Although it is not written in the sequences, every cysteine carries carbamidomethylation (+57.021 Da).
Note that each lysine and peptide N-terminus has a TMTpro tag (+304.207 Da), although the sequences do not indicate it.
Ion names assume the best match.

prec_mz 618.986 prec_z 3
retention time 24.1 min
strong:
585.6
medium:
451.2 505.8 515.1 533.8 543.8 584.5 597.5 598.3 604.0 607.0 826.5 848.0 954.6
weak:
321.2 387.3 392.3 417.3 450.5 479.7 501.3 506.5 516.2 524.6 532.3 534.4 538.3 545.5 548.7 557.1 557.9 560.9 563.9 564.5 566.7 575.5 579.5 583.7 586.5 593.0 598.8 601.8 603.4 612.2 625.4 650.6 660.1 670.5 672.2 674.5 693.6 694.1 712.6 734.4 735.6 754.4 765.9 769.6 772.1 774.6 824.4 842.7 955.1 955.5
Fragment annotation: 538.3 is y2, 712.6 is y4, 826.5 is y6, 954.6 is y8, 392.3 is b1, 479.7 is b6++, 515.1 is b7++, 543.8 is b8++, 501.3 is a2, 451.2 is y1 or b5++, 607.0 is y10++ or b10-H2O++
Match: SHNEEGAGGSSSK (very strong, 99%)
Mods: only the fixed ones
Monoisotopic mass: 1853.9365 Da
Explained intensity: 23%
Backbone bonds with an ion: 7 of 12
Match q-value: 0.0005

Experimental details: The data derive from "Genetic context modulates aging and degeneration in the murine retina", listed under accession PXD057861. The sample was prepared from Mus musculus. The enzyme used for digestion was trypsin. Precursors were fragmented using CID; instrument: Orbitrap Eclipse. The fragment scans are low resolution (about ±0.5 m/z).